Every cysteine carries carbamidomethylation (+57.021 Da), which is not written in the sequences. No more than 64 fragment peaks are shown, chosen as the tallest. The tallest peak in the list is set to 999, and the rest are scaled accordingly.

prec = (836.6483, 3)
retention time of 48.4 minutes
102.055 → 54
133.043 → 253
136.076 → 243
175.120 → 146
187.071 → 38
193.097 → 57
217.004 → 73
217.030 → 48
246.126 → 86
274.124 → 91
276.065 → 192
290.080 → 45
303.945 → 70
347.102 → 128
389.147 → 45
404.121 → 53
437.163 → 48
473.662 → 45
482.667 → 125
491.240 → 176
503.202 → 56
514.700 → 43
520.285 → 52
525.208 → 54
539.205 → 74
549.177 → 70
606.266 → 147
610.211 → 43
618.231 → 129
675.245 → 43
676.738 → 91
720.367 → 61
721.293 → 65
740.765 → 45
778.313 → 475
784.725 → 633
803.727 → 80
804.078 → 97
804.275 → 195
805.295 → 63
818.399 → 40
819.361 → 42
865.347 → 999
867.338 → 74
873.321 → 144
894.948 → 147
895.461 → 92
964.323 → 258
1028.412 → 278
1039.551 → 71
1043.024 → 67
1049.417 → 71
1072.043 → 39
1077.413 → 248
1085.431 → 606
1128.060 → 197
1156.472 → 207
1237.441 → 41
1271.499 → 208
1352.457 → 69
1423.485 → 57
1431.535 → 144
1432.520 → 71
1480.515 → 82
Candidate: GRCEDGECICDAGYSGDDCGVR
Posterior probability: 99%
Modified residues: only the fixed ones | Theoretical neutral mass: 2506.9206 Da | Matched intensity: 71% | Bonds covered: 15 of 21 | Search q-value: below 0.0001 | Neutral mass: 2506.923 Da | Stretches of unproven order: G1-E4, E7-C8, C19-V21
Assigned peaks: 102.055 (immonium E), 133.043 (immonium C(cam)), 136.076 (immonium Y), 175.120 (y1), 187.071 (internal-GE), 246.126 (y4++), 274.124 (internal-CI), 276.065 (internal-CD), 290.080 (internal-CE), 347.102 (internal-GEC), 389.147 (internal-ICD), 404.121 (internal-CDAG), 473.662 (b8-H2O++), 482.667 (b8++), 491.240 (y4), 503.202 (b4), 514.700 (y9++), 539.205 (b9++), 549.177 (internal-CICD), 606.266 (y5), 610.211 (b10-H2O++), 618.231 (b5), 675.245 (b6), 676.738 (b11++), 721.293 (y6), 740.765 (b13++), 778.313 (y7), 865.347 (y8), 964.323 (b8), 1028.412 (y9), 1049.417 (a9), 1077.413 (b9), 1085.431 (y10), 1156.472 (y11), 1237.441 (b10), 1271.499 (y12), 1352.457 (b11), 1423.485 (b12), 1431.535 (y13), 1480.515 (b13)

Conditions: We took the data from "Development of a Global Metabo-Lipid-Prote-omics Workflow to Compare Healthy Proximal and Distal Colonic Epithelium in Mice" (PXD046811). The origin of the sample is Mus musculus. Digested with trypsin. Mass spectrometer: Q Exactive HF-X. Fragmentation method: HCD.